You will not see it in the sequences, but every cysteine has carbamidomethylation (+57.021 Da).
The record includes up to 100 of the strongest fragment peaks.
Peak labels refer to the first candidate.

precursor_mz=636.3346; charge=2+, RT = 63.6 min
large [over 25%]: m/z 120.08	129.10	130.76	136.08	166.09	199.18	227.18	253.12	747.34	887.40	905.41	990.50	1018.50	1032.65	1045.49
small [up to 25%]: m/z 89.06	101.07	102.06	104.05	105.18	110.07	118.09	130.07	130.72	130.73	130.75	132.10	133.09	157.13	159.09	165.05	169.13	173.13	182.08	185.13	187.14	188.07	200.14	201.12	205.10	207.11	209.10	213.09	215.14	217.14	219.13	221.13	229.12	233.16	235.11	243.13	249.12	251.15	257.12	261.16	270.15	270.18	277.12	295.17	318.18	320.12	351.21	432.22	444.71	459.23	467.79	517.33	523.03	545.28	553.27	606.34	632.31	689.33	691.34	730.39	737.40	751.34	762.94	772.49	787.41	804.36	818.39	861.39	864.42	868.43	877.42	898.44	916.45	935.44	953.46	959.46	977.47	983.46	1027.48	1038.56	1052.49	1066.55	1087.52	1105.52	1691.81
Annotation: imm Q 101.07, imm E 102.06, imm H 110.07, imm Y 136.08, y1 182.08, a2 199.18, b2 227.18, y2 295.17, y3 432.22, y6 730.39, y7 787.41, y8-H2O 898.44, y8 916.45, y9-H2O 1027.48, y9 1045.49
Ranked matches:
1. LIEEGGLQHLY (secure)
Calculated mass: 1270.6558 Da | Error: -0.9 ppm | Intensity explained: 21% | Bonds covered: 7 of 10 | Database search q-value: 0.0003 | Source protein: Protein zyg-11 homolog B (ZYG11B, Q9C0D3) | Protein positions: 689-699 | Taxon: Homo sapiens | Neutral mass: 1270.655 Da

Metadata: Sample origin: Homo sapiens. The spectra come from peptides that were not subjected to protease digestion. Acquisition was done on Q Exactive HF.